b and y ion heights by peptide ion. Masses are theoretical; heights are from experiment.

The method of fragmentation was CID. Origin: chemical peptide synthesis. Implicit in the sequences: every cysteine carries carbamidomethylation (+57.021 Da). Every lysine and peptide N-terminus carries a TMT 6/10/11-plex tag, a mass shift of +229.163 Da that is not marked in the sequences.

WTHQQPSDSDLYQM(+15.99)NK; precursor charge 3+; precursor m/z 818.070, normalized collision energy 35
(327.682,1)[b3++] (376.276,10)[y1+] (383.210,3)[y4++] (391.711,12)[b4++] (416.250,4)[b1+]
(455.740,24)[b5++] (464.742,5)[y5++] (490.319,25)[y2+] (504.267,3)[b6++] (517.297,6)[b2+]
(521.284,2)[y6++] (547.783,3)[b7++] (605.296,42)[b8++] (622.313,2)[y8++] (637.354,34)[y3+]
(648.812,7)[b9++] (654.356,22)[b3+] (679.827,2)[y9++] (706.326,100)[b10++] (723.343,2)[y10++]
(762.868,94)[b11++] (765.413,43)[y4+] (771.869,58)[y11++] (782.415,23)[b4+] (835.898,7)[y12++]
(844.399,47)[b12++] (899.928,9)[y13++] (908.429,60)[b13++] (910.473,79)[b5+] (928.476,39)[y5+]
(968.457,2)[y14++] (981.946,25)[b14++] (1007.526,3)[b6+] (1018.981,1)[y15++] (1038.968,14)[b15++]
(1041.560,17)[y6+] (1094.558,2)[b7+] (1156.587,6)[y7+] (1209.585,5)[b8+] (1243.619,11)[y8+]
(1296.617,1)[b9+] (1358.646,2)[y9+] (1411.644,3)[b10+] (1445.678,1)[y10+] (1524.728,6)[b11+]
(1542.731,11)[y11+] (1687.791,3)[b12+]

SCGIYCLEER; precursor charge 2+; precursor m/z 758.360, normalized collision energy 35
(304.162,53)[y2+] (317.202,11)[b1+] (433.204,5)[y3+] (477.233,13)[b2+] (534.254,19)[b3+]
(546.288,9)[y4+] (647.338,62)[b4+] (706.319,17)[y5+] (810.402,44)[b5+] (869.382,31)[y6+]
(970.432,39)[b6+] (982.466,7)[y7+] (1039.488,26)[y8+] (1083.516,28)[b7+] (1199.518,23)[y9+]
(1212.559,100)[b8+] (1341.602,41)[b9+]

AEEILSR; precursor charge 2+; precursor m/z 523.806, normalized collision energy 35
(175.119,21)[y1+] (244.663,21)[y4++] (262.151,5)[y2+] (301.207,14)[b1+] (375.235,7)[y3+]
(430.250,39)[b2+] (488.319,84)[y4+] (559.292,100)[b3+] (617.362,41)[y5+] (672.377,86)[b4+]
(746.404,29)[y6+] (785.461,83)[b5+] (872.493,55)[b6+]

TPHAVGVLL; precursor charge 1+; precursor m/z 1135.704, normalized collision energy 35
(331.218,3)[b1+] (565.330,16)[b3+] (571.381,2)[y6+] (636.367,41)[b4+] (708.440,3)[y7+]
(735.435,57)[b5+] (792.457,34)[b6+] (805.493,49)[y8+] (891.525,100)[b7+] (1004.609,100)[b8+]

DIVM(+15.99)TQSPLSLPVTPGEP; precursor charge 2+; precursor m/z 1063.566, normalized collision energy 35
(399.187,18)[y4+] (500.235,11)[y5+] (557.350,2)[b3+] (599.304,5)[y6+] (696.356,60)[y7+]
(704.385,2)[b4+] (805.433,1)[b5+] (809.440,5)[y8+] (896.472,4)[y9+] (933.491,9)[b6+]
(1009.556,2)[y10+] (1020.523,12)[b7+] (1106.609,5)[y11+] (1117.576,1)[b8+] (1193.641,5)[y12+]
(1230.660,7)[b9+] (1317.692,7)[b10+] (1430.776,100)[b11+] (1527.829,6)[b12+] (1569.783,1)[y15+]
(1626.897,19)[b13+] (1727.945,28)[b14+] (1824.998,1)[b15+]

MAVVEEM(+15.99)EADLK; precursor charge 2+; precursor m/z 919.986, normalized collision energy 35
(376.276,3)[y1+] (432.248,1)[b2+] (489.360,8)[y2+] (531.316,2)[b3+] (604.387,1)[y3+]
(630.385,2)[b4+] (675.424,2)[y4+] (759.427,1)[b5+] (804.466,1)[y5+] (888.470,100)[b6+]
(1164.548,1)[b8+] (1308.655,1)[y9+] (1350.612,5)[b10+] (1463.696,1)[b11+]

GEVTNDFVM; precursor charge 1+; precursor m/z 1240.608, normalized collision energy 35
(416.234,7)[b2+] (515.303,8)[b3+] (616.350,7)[b4+] (730.393,9)[b5+] (845.420,100)[b6+]
(992.489,66)[b7+] (1091.557,86)[b8+]

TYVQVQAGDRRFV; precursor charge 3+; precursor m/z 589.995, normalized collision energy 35
(289.182,100)[y4++] (494.281,30)[b2+] (577.357,10)[y4+] (593.350,20)[b3+] (674.365,10)[b10++]
(719.383,15)[y12++] (721.408,50)[b4+] (820.477,20)[b5+] (948.535,5)[b6+] (1191.621,45)[b9+]

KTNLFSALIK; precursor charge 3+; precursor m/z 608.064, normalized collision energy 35
(294.218,3)[b1++] (344.742,3)[b2++] (376.276,71)[y1+] (401.763,34)[b3++] (458.305,62)[b4++]
(489.360,75)[y2+] (510.836,2)[y7++] (531.839,79)[b5++] (575.355,72)[b6++] (587.428,18)[b1+]
(610.874,34)[b7++] (618.382,3)[y9++] (667.416,100)[b8++] (673.481,30)[y4+] (688.476,2)[b2+]
(723.958,23)[b9++] (760.513,51)[y5+] (802.519,5)[b3+] (907.581,20)[y6+] (915.603,3)[b4+]
(1020.665,3)[y7+] (1062.671,3)[b5+] (1220.740,2)[b7+] (1333.824,2)[b8+]